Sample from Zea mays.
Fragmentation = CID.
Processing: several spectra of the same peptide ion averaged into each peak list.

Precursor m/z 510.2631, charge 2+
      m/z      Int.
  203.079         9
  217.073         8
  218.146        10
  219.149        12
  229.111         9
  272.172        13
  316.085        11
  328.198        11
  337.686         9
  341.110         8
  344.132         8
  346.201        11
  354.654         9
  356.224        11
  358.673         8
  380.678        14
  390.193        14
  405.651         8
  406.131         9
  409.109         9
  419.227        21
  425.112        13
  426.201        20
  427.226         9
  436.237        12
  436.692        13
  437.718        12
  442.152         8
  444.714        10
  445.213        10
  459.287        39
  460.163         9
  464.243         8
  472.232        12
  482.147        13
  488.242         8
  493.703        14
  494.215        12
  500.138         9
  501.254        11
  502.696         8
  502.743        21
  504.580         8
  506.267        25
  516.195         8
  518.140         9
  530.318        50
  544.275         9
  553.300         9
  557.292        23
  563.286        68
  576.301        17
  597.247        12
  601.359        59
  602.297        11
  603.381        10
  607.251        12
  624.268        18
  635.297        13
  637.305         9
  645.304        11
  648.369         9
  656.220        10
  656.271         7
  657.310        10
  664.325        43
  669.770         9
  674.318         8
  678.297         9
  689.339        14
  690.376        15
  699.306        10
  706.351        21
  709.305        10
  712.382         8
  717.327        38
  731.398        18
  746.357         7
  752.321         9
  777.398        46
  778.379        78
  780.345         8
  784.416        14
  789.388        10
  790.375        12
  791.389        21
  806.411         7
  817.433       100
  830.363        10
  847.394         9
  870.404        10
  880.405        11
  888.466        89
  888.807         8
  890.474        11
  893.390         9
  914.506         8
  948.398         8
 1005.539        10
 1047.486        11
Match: MASEAALQAK, 0.99
Modifications: none
Calculated mass: 1018.5117 Da
Matched intensity: 25%
Backbone bonds with an ion: 7 of 9
Order taken from the database: S3-E4, A9-K10
Explained peaks:
218.146 → y2
346.201 → y3
459.287 → y4
530.318 → y5
601.359 → y6
817.433 → y8
888.466 → y9
203.079 → b2
674.318 → b7
328.198 → y3-H2O
712.382 → y7-H2O
501.254 → p-H2O++